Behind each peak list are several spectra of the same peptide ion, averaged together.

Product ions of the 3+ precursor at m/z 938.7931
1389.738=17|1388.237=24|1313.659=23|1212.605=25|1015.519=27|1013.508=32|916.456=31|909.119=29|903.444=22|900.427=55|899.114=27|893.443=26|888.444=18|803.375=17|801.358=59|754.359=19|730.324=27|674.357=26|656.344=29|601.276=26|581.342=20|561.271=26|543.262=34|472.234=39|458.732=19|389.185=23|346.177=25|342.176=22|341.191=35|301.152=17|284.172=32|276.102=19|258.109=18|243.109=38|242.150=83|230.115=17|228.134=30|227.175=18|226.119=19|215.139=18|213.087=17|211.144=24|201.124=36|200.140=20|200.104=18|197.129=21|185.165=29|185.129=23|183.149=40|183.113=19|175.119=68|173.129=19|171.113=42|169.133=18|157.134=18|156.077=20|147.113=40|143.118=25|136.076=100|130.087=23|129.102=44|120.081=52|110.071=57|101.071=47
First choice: LGAM[+15.9949]ATIN[+0.9840]QVIDQETAQLVAEEMGHK
Est. probability: 75%
Other possibilities: LGAM[+15.9949]ATINQVIDQ[+0.9840]ETAQLVAEEMGHK (20%)
Interpreted peaks, taking the likeliest candidate:
242.150 → b3
801.358 → y7
110.071 → immonium H
900.427 → y8
101.071 → immonium Q
129.102 → y1-H2O
171.113 → b2
147.113 → y1
472.234 → y4
341.191 → y3
543.262 → b6-H2O
284.172 → y2
1013.508 → y9
228.134 → internal QV
656.344 → b7-H2O
730.324 → y6
674.357 → b7
601.276 → y5
561.271 → b6
1212.605 → y11
143.118 → a2
130.087 → y1-NH3
389.185 → b4
1313.659 → y12
197.129 → internal TI-H2O
200.140 → internal QV-CO
276.102 → internal GAM[+15.9949]
215.139 → internal TI
200.104 → internal AQ
258.109 → internal QE
230.115 → internal QE-CO
301.152 → internal TAQ

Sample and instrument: The sample material stems from Escherichia coli. Precursors were fragmented using HCD.